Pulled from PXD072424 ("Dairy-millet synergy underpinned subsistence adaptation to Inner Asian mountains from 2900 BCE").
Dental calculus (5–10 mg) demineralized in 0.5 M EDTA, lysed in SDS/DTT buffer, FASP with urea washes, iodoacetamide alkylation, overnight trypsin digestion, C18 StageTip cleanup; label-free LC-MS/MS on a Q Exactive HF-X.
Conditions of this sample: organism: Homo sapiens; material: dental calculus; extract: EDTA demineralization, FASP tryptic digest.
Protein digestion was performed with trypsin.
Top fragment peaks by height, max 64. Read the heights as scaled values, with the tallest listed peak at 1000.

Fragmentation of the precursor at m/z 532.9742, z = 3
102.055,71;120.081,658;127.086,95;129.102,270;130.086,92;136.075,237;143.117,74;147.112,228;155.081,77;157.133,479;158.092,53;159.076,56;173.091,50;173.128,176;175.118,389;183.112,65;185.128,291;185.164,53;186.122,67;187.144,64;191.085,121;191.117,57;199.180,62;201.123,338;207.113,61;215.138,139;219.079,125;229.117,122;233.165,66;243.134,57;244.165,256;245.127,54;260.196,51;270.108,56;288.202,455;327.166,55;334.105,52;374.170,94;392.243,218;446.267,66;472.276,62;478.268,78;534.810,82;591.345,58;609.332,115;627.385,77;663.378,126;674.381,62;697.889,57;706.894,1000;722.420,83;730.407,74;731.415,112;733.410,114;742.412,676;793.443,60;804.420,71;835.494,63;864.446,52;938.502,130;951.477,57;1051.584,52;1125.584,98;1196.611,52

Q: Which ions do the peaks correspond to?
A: 706.894 is y_13++, 742.412 is y_14++, 157.133 is a_2+, 288.202 is y_2+, 175.118 is y_1+, 201.123 is internal SL, 185.128 is b_2+, 244.165 is a_3+, 392.243 is y_6++, 173.128 is internal SL-CO, 215.138 is internal IE-CO, 938.502 is y_8-NH3+, 663.378 is y_12++, 733.410 is y_14-H2O++, 534.810 is y_9++, 478.268 is y_8++, 627.385 is y_5+, 102.055 is imm E, 183.112 is internal SL-H2O, 697.889 is y_13-H2O++, 243.134 is internal IE, 159.076 is internal AS, 158.092 is y_1-NH3+, 1051.584 is y_9-NH3+

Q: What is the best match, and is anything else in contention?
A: IASGSLLGDRPIELR
Probability: 0.99